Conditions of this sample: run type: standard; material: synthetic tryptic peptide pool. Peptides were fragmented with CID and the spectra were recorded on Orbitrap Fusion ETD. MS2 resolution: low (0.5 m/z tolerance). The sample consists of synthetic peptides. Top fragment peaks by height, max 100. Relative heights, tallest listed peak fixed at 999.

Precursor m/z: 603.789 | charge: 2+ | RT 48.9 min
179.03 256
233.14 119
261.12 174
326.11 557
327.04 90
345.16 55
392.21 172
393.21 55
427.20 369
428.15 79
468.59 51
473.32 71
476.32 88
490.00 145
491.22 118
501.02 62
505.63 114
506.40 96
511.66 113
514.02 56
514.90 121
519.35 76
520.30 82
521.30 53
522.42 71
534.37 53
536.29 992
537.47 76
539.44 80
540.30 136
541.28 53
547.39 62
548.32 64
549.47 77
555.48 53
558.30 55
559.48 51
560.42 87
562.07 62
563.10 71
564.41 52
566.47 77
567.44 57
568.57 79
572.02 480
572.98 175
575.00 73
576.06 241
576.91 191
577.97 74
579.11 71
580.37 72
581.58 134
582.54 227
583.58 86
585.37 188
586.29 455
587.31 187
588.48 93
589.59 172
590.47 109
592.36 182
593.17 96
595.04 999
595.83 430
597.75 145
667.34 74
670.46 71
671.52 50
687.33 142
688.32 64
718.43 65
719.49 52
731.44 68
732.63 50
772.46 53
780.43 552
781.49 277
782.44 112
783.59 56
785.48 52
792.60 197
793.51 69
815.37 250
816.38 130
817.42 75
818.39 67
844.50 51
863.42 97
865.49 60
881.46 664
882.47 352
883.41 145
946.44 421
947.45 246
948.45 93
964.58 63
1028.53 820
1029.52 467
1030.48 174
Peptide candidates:
* M[Oxidation]LMKFLTFC[Carbamidomethyl] [98%]
Elemental formula: C55H87N11O13S3; Calculated monoisotopic mass: 1205.5647 Da; Explained intensity: 47%; Backbone bonds with an ion: 7 of 8; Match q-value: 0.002; Order taken from the database: M1-L2
Assigned peaks:
* 179.03 = y_1
* 233.14 = a_2
* 261.12 = b_2
* 326.11 = y_2
* 392.21 = b_3
* 393.21 = b_3 M+1
* 427.20 = y_3
* 428.15 = y_3 M+1
* 514.90 = b_8²⁺
* 520.30 = b_4
* 540.30 = y_4
* 541.28 = y_4 M+1
* 595.04 = p-H2O²⁺
* 667.34 = b_5
* 687.33 = y_5
* 688.32 = y_5 M+1
* 780.43 = b_6
* 781.49 = b_6 M+1
* 815.37 = y_6
* 816.38 = y_6 M+1
* 863.42 = b_7-H2O
* 881.46 = b_7
* 882.47 = b_7 M+1
* 946.44 = y_7
* 947.45 = y_7 M+1
* 1028.53 = b_8
* 1029.52 = b_8 M+1